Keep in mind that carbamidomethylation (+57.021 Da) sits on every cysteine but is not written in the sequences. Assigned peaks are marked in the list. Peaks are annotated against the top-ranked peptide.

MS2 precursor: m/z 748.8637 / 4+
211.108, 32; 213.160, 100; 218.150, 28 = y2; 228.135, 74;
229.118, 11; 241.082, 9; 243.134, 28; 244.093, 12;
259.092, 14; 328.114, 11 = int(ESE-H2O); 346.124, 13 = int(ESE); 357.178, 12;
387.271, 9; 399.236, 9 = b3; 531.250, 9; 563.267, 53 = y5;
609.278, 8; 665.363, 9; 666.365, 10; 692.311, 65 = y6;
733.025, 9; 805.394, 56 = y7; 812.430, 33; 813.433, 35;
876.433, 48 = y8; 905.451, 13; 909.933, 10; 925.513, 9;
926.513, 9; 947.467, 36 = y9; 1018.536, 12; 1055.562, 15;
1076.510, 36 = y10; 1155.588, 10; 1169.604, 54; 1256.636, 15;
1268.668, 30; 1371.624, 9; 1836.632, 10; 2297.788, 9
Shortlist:
  RLEM[Oxidation]EKDELQSALEEVEAALESEEAK (confidence 0.90)
Mods: oxidation on M4
Molecular formula: C124H206N32O51S
Calculated mass: 2991.4230 Da
Explained intensity: 36%
Backbone bonds with an ion: 8 of 25
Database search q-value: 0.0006
Residues whose order the peaks leave open: R1-E3, M4-V16, S22-E24, A25-K26
Likely also present: INVNEIFYDLVR (2+), giving 228.135 b2, 387.271 y3, 665.363 y5, 812.430 y6, 925.513 y7

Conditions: enzyme=trypsin. Measured on Q Exactive.